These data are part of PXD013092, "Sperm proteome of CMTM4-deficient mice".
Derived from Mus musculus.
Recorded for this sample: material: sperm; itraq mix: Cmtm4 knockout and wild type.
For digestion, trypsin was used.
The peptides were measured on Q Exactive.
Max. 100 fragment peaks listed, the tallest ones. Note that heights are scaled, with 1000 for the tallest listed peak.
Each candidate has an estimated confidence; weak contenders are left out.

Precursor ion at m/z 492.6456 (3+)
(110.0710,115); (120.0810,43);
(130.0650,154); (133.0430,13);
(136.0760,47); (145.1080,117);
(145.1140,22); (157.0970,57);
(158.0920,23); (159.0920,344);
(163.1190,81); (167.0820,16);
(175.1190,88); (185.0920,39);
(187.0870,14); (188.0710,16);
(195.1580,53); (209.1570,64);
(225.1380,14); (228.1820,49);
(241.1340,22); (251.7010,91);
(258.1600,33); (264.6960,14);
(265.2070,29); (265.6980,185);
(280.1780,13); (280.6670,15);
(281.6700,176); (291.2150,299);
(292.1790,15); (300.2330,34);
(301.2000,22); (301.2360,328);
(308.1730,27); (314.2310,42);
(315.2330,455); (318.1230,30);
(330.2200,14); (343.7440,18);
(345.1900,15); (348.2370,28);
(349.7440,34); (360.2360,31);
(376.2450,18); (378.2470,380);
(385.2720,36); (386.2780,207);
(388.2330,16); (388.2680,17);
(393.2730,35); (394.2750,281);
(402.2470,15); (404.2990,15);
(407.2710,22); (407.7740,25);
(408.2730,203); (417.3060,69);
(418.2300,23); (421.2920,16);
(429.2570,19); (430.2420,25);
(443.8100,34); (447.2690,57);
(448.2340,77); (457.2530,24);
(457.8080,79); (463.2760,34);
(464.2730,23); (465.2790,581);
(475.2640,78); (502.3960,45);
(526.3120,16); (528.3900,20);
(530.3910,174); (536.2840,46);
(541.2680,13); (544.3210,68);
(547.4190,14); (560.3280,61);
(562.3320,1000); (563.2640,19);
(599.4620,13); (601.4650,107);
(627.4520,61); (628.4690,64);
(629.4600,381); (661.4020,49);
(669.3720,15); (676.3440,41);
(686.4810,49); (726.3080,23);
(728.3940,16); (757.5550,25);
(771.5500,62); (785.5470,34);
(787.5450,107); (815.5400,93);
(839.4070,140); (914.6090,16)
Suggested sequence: [iTRAQ4plex]-K[iTRAQ4plex]LVWVPSSK[iTRAQ4plex], confident, 99%
PTMs: an iTRAQ 4-plex tag on the N-terminus, an iTRAQ 4-plex tag on K1 and an iTRAQ 4-plex tag on K9; Precursor mass error: -5.9 ppm; Bonds covered: 8 of 8; Protein's organism: Mus musculus; Residues the ladder does not order: none
Fragment ions:
145.1080,cleaved tag
157.0970,internal-PS-CO
159.0920,imm W
167.0820,internal-PS-H2O
185.0920,internal-PS
209.1570,b1^2
265.6980,b2^2
281.6700,y4^2
291.2150,y1
315.2330,b3^2
360.2360,y2-H2O
378.2470,y2
408.2730,b4^2
417.3060,b1
447.2690,y3-H2O
457.8080,b5^2
465.2790,y3
502.3960,a2
530.3910,b2
544.3210,y4-H2O
562.3320,y4
601.4650,a3
629.4600,b3
661.4020,y5
787.5450,a4
815.5400,b4
914.6090,b5